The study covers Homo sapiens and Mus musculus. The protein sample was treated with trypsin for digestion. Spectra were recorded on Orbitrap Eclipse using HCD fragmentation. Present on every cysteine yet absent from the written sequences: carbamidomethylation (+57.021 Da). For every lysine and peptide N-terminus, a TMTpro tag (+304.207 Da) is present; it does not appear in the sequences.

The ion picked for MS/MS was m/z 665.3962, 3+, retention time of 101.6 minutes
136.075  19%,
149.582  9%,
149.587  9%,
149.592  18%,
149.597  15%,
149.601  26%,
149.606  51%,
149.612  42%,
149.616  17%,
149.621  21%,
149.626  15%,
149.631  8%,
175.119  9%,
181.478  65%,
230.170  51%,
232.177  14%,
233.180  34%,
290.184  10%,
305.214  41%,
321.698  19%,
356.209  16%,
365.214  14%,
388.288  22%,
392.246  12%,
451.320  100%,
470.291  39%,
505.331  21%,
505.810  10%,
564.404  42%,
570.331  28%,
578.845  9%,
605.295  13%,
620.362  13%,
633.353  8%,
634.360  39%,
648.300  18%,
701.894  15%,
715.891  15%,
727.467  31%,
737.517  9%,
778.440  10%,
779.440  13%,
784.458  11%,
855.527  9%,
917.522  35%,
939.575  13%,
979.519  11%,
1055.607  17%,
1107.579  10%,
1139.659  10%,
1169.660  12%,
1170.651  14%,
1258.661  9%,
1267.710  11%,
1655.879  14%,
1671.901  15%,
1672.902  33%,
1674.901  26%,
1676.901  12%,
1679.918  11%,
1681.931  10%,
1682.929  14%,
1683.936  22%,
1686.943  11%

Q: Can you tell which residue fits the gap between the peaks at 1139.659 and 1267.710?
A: Between the peaks lies a gap of 128.051, matching glutamine (Q), for which the residue mass is 128.059.

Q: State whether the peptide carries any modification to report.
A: No.

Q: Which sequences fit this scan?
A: KSDAEQYLK
Probability: 99%

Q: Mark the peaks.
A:
* 451.320 = y1
* 564.404 = y2
* 727.467 = y3
* 855.527 = y4
* 1055.607 = y6
* 737.517 = b1
* 939.575 = b3
* 470.291 = b3^2
* 505.810 = b4^2
* 1139.659 = b5
* 570.331 = b5^2
* 1267.710 = b6
* 634.360 = b6^2
* 715.891 = b7^2
* 136.075 = immonium Y
* 305.214 = tag ion

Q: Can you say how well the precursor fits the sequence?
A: Expected m/z 665.3961; deviation +0.1 ppm.

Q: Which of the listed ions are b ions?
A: b1, b3, b4, b5, b6 and b7.

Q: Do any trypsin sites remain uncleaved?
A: 1, on the C-terminal side of K1.